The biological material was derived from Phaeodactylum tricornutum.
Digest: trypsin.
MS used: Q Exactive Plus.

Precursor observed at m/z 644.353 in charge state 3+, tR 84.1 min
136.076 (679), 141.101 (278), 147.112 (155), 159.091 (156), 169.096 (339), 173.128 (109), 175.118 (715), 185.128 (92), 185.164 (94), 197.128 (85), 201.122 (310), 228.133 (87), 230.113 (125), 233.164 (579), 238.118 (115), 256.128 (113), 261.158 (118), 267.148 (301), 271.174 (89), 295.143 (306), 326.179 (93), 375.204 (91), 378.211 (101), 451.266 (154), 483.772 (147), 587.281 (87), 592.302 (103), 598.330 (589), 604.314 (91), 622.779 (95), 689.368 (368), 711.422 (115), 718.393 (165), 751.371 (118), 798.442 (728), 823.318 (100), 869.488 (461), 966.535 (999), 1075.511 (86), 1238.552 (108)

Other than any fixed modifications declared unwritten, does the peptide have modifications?
Modifications to report: none.

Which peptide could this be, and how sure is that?
FLTQNFLTPASIFYIR 99%

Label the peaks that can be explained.
- y1, 175.118
- y3, 451.266
- y4, 598.330
- y5, 711.422
- y6, 798.442
- y7, 869.488
- y8, 966.535
- y8²⁺, 483.772
- b2, 261.158
- b5, 604.314
- b6, 751.371
- y2-NH3, 271.174
- b5-NH3, 587.281
- a2, 233.164
- int PA-CO, 141.101
- int PA, 169.096
- int SI-CO, 173.128
- int SI, 201.122
- int TQ, 230.113
- int PAS-H2O, 238.118
- int PAS, 256.128
- imm. Y, 136.076

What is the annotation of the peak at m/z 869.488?
m/z 869.488 = y7; the last 7 residues (ASIFYIR), charge 1+.

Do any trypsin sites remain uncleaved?
Zero missed sites.

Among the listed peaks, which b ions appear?
b2, b5 and b6.

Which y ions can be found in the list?
y1, y3, y4, y5, y6, y7 and y8.